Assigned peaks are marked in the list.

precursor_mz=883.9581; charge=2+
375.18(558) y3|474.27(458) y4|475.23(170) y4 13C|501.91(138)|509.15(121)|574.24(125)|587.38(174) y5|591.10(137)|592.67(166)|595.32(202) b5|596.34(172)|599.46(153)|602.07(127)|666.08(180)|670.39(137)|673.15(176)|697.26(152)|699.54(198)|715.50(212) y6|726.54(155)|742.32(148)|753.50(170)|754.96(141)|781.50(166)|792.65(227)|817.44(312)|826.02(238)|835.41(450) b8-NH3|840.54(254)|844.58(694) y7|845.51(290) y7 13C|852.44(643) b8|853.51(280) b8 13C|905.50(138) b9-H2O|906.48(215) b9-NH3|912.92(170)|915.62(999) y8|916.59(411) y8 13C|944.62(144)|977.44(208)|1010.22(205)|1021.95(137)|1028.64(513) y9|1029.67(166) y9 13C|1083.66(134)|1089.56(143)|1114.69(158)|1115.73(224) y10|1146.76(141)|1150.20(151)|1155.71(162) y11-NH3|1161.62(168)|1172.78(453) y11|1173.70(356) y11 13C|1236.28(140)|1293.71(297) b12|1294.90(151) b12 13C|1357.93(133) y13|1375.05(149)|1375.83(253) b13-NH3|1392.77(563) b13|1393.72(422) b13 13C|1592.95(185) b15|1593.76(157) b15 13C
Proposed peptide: DFFNAGSLAEQLVSIR, probability 99%
Modifications: none
Calculated mass: 1765.8999 Da
Precursor mass error: +1.0 ppm
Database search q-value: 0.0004
Order taken from the database: D1-F3, N4-A5, S14-I15

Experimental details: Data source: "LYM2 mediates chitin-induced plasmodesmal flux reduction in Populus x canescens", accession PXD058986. Sample from Populus tremula x Populus alba. Sample conditions: strain: INRA 717-1B4; material: leaf; extract: chitin bead affinity pull-down, SDS-PAGE gel slice in-gel tryptic digest. The protein sample was treated with trypsin for digestion. For these measurements the instrument was LTQ Orbitrap Velos. Fragment masses are of low resolution, good to about 0.5 m/z.